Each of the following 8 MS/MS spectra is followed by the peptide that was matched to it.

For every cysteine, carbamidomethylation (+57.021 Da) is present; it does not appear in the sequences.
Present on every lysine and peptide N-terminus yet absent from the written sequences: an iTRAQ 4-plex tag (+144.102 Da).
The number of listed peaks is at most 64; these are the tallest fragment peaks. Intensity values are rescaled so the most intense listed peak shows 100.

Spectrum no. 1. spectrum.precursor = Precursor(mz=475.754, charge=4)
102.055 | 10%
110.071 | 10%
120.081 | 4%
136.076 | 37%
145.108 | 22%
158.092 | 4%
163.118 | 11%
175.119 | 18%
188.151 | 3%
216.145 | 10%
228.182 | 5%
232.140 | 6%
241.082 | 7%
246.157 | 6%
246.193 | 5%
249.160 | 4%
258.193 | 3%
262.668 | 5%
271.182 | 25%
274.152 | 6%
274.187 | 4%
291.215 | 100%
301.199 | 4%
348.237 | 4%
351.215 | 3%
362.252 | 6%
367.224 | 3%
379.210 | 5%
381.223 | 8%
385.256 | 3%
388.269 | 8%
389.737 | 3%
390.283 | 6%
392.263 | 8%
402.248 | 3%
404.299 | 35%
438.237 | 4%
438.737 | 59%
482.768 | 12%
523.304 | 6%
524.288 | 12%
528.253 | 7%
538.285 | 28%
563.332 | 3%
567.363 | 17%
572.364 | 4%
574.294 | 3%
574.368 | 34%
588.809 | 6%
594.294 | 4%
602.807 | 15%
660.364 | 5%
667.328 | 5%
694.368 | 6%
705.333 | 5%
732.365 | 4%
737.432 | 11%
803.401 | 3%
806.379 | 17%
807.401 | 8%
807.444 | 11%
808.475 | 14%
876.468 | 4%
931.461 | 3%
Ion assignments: y1 at 291.22 | y2 at 404.30 | y3 at 567.36 | b1 at 274.15 | b4^2+ at 381.22 | b5 at 876.47 | b5^2+ at 438.74 | b7^2+ at 538.29 | b8^2+ at 602.81 | b9^2+ at 667.33 | y1-17 at 274.19 | y5-18 at 807.44 | b8-17^2+ at 594.29 | a1 at 246.16 | imm. E at 102.06 | imm. Y at 136.08 | cleaved tag at 145.11
Candidate: ENTKDAQEEYIK (confidence 0.99)
Taxon: Mus musculus; Order not shown by the fragments: N2-K4, A6-Q7

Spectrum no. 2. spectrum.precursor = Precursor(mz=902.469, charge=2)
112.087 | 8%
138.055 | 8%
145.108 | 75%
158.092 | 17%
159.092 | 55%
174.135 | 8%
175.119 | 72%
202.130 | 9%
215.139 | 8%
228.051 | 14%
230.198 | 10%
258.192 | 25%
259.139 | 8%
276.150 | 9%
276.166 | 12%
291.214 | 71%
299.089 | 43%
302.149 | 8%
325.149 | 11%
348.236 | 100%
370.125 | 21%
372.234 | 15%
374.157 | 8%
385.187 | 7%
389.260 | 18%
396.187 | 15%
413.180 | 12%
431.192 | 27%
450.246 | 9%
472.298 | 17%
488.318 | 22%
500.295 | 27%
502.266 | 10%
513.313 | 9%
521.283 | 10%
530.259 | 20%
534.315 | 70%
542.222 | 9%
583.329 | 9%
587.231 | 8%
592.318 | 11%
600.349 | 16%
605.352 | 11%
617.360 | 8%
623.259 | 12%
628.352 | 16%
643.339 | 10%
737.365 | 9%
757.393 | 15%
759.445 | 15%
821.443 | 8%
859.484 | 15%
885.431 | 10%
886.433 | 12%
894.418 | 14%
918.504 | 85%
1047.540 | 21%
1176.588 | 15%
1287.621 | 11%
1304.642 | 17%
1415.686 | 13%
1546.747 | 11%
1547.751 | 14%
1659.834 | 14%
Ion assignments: y1 at 175.12 | y2 at 276.17 | y4 at 488.32 | y5 at 617.36 | y7 at 821.44 | y8 at 918.50 | y9 at 1047.54 | y10 at 1176.59 | y11 at 1304.64 | y13 at 1546.75 | b1 at 258.19 | b2 at 372.23 | b3 at 500.30 | b4 at 628.35 | b5 at 757.39 | b6 at 886.43 | b11 at 1415.69 | y1-17 at 158.09 | y2-17 at 259.14 | y11-17 at 1287.62 | a1 at 230.20 | a3 at 472.30 | internal PGF at 302.15 | internal EPGF at 431.19 | internal PGFEV at 530.26 | internal PGFEVI at 643.34 | imm. R-17 at 112.09 | cleaved tag at 145.11 | y13 iso1 at 1547.75
Candidate: INQQEEPGFEVITR (confidence 0.99)
Taxon: Mus musculus; Order not shown by the fragments: G8-F9

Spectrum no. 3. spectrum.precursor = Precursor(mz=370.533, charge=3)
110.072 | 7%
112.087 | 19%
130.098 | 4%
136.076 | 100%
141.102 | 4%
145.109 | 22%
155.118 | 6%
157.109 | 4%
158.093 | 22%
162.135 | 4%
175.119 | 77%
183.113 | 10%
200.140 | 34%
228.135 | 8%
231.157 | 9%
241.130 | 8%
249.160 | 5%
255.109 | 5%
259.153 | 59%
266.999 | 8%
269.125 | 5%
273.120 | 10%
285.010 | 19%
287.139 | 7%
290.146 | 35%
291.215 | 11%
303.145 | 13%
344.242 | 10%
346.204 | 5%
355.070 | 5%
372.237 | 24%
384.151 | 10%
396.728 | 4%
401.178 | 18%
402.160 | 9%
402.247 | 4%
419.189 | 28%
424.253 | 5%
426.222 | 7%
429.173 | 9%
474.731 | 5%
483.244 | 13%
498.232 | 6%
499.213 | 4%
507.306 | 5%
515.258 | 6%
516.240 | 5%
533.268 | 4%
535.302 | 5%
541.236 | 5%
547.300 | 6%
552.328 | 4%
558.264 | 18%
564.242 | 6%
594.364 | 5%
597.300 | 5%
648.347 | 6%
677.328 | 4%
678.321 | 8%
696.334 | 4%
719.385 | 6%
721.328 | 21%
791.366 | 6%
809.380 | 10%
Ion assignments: y1 at 175.12 | y2 at 290.15 | y3 at 419.19 | y6^2+ at 426.22 | b1 at 259.15 | b2 at 372.24 | b3 at 535.30 | b4^2+ at 346.20 | y1-18 at 157.11 | y1-17 at 158.09 | y2-17 at 273.12 | y3-18 at 401.18 | y3-17 at 402.16 | y4-17 at 558.26 | y5-17 at 721.33 | a1 at 231.16 | a2 at 344.24 | a3 at 507.31 | internal YRED at 564.24 | imm. R-17 at 112.09 | imm. Y at 136.08 | cleaved tag at 145.11
Candidate: NLYREDR (confidence 0.99)
Taxon: Mus musculus; Order not shown by the fragments: none

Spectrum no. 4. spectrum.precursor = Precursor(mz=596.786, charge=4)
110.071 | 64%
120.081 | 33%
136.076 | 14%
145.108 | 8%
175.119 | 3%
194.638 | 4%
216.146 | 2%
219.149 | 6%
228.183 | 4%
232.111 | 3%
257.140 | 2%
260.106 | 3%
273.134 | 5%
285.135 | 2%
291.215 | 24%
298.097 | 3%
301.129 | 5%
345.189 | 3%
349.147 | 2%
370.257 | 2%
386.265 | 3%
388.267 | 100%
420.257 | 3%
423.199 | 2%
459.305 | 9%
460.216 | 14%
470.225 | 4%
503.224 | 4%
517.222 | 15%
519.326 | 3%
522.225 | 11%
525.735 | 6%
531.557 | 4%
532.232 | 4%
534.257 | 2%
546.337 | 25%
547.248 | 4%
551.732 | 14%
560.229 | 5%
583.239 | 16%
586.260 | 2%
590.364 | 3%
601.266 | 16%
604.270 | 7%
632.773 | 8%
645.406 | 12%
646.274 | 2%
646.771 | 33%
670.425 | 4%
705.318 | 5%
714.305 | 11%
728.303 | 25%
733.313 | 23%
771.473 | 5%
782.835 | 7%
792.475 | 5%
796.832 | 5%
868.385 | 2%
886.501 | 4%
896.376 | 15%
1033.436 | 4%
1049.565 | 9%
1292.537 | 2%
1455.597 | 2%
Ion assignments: y1 at 291.22 | y2 at 388.27 | y2^2+ at 194.64 | y3 at 459.31 | y4 at 546.34 | y5 at 645.41 | y6 at 792.48 | b1 at 216.15 | b2 at 345.19 | b3 at 460.22 | b4 at 547.25 | b5 at 604.27 | b6 at 733.31 | b7 at 896.38 | b8 at 1033.44 | b8^2+ at 517.22 | b10 at 1292.54 | b10^2+ at 646.77 | b11 at 1455.60 | b11^2+ at 728.30 | b12^2+ at 796.83 | b12^3+ at 531.56 | y2-18 at 370.26 | b5-18 at 586.26 | a6 at 705.32 | a7 at 868.39 | internal CV-28 at 232.11 | internal HF-28 at 257.14 | internal CV at 260.11 | internal YH-28 at 273.13 | internal HF at 285.14 | internal HC at 298.10 | internal YH at 301.13 | internal YHCV at 560.23 | imm. H at 110.07 | imm. F at 120.08 | imm. Y at 136.08 | cleaved tag at 145.11
Candidate: AEDSGEYHCVYHFVSAPK (confidence 0.99)
Taxon: Mus musculus; Order not shown by the fragments: C9-V10

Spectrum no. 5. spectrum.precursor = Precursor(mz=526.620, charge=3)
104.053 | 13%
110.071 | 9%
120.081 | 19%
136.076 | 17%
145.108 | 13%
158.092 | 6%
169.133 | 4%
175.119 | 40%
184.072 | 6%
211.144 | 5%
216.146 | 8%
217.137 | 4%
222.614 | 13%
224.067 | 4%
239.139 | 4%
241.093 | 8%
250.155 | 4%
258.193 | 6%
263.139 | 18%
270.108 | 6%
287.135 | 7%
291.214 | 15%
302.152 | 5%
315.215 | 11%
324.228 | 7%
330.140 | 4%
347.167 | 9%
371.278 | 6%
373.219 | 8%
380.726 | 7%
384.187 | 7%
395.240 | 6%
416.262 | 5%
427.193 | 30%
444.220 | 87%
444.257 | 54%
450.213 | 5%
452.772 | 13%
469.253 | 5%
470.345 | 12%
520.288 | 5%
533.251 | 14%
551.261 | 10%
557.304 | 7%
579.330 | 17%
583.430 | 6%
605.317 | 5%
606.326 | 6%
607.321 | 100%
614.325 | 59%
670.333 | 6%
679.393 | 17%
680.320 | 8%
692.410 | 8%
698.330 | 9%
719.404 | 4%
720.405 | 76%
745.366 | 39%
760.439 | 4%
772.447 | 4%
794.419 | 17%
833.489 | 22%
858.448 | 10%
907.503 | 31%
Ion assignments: y1 at 175.12 | y3 at 347.17 | y4 at 444.22 | y4^2+ at 222.61 | y5 at 557.30 | y6 at 614.33 | y7 at 745.37 | y8 at 858.45 | b1 at 216.15 | b2 at 315.22 | b3 at 444.26 | b4 at 607.32 | b5 at 720.41 | b6 at 833.49 | y1-17 at 158.09 | y3-17 at 330.14 | y4-17 at 427.19 | a3 at 416.26 | a4 at 579.33 | a5 at 692.41 | internal IP at 211.14 | internal PGD at 270.11 | internal LMG at 302.15 | imm. M at 104.05 | imm. Y at 136.08 | cleaved tag at 145.11
Candidate: AVEYLLMGIPGDR (confidence 0.99)
Taxon: Mus musculus; Order not shown by the fragments: G11-D12

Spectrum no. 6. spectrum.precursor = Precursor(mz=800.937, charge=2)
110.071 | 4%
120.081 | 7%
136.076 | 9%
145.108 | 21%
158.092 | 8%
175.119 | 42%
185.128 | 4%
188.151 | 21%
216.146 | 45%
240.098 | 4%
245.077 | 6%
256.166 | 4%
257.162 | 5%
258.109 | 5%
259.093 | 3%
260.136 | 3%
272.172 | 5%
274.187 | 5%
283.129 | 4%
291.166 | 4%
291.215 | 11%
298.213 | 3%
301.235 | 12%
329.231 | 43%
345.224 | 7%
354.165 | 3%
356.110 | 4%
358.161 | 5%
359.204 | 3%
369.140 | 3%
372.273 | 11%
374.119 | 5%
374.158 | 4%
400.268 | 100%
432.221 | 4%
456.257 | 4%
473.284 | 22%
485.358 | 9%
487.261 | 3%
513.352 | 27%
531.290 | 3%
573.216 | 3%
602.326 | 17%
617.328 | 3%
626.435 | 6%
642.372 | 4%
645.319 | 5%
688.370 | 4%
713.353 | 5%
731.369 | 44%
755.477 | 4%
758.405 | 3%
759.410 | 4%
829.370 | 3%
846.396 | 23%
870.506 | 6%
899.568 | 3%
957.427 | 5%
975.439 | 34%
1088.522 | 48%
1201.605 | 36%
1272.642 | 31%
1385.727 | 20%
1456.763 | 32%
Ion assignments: y1 at 175.12 | y2 at 274.19 | y3 at 345.22 | y4 at 473.28 | y5 at 602.33 | y6 at 731.37 | y7 at 846.40 | y8 at 975.44 | y9 at 1088.52 | y10 at 1201.61 | y11 at 1272.64 | y12 at 1385.73 | b1 at 216.15 | b2 at 329.23 | b3 at 400.27 | b4 at 513.35 | b5 at 626.44 | b6 at 755.48 | b7 at 870.51 | y1-17 at 158.09 | y2-17 at 257.16 | y4-17 at 456.26 | y6-18 at 713.35 | y7-17 at 829.37 | y8-18 at 957.43 | a1 at 188.15 | a2 at 301.24 | a3 at 372.27 | a4 at 485.36 | internal LA at 185.13 | internal EQ-18 at 240.10 | internal ED at 245.08 | internal EQ at 258.11 | internal EE at 259.09 | internal LAL at 298.21 | internal EDE-18 at 356.11 | internal LED at 358.16 | internal EDE at 374.12 | cleaved tag at 145.11
Candidate: ALALLEDEEQAVR (confidence 0.99)
Taxon: Mus musculus; Order not shown by the fragments: none

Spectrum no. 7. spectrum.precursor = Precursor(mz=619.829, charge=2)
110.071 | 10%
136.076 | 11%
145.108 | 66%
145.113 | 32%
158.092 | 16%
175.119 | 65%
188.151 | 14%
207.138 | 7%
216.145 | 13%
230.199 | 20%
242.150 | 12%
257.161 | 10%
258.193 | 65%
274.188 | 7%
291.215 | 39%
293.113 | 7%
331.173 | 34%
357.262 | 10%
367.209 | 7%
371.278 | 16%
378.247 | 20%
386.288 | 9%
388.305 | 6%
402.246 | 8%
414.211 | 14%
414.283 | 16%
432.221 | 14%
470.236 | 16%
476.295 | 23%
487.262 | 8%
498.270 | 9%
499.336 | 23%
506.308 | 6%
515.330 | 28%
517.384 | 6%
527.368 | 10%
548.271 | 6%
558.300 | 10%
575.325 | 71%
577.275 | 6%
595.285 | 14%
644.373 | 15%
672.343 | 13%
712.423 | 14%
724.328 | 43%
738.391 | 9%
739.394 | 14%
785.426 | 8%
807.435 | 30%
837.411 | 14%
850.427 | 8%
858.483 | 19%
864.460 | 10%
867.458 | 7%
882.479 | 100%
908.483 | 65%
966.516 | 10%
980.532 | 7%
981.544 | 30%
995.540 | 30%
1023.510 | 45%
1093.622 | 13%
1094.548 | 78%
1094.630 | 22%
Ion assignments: y1 at 175.12 | y2 at 274.19 | y3 at 402.25 | y4 at 515.33 | y5 at 644.37 | y6 at 807.44 | y7 at 908.48 | y8 at 1023.51 | b1 at 216.15 | b2 at 331.17 | b3 at 432.22 | b4 at 595.29 | b5 at 724.33 | b6 at 837.41 | y1-17 at 158.09 | y2-17 at 257.16 | b3-18 at 414.21 | b4-18 at 577.28 | a1 at 188.15 | imm. Y at 136.08 | cleaved tag at 145.11
Candidate: ADTYELQVR (confidence 0.99)
Taxon: Mus musculus; Order not shown by the fragments: none

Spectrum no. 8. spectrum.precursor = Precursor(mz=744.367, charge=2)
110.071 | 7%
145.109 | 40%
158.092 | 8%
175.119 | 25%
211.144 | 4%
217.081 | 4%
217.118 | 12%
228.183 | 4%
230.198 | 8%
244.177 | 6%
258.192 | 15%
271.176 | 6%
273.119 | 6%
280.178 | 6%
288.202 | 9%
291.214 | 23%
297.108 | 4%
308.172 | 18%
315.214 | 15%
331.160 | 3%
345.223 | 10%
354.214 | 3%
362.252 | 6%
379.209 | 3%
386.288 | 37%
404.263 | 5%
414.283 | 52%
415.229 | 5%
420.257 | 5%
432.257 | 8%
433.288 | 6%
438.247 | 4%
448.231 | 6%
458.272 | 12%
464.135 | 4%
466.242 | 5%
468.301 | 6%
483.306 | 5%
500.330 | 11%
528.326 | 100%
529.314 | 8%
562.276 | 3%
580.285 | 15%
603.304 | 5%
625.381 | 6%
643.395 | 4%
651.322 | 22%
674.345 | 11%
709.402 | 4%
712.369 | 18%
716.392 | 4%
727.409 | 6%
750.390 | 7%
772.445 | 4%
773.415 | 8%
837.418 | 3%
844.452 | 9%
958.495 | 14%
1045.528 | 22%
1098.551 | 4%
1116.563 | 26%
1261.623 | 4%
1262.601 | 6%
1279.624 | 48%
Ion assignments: y1 at 175.12 | y2 at 288.20 | b1 at 308.17 | b2 at 379.21 | b3 at 466.24 | b4 at 580.29 | b5 at 651.32 | b6 at 750.39 | b7 at 837.42 | y1-17 at 158.09 | y2-17 at 271.18 | y4-64 at 458.27 | y6-64 at 674.35 | y7-64 at 773.42 | y8-64 at 844.45 | y9-64 at 958.50 | y10-64 at 1045.53 | y11-64 at 1116.56 | b3-18 at 448.23 | b4-18 at 562.28 | a1 at 280.18 | a3 at 438.25 | prec-64^2+ at 712.37 | cleaved tag at 145.11
Candidate: YASNAVSESM(ox)IR (confidence 0.99)
Order not shown by the fragments: E8-M10

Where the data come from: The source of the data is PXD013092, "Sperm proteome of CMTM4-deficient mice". Sample source (organism): Mus musculus. The sample: material: sperm; itraq mix: Cmtm4 knockout and wild type. Protease used: trypsin. Recorded on Q Exactive.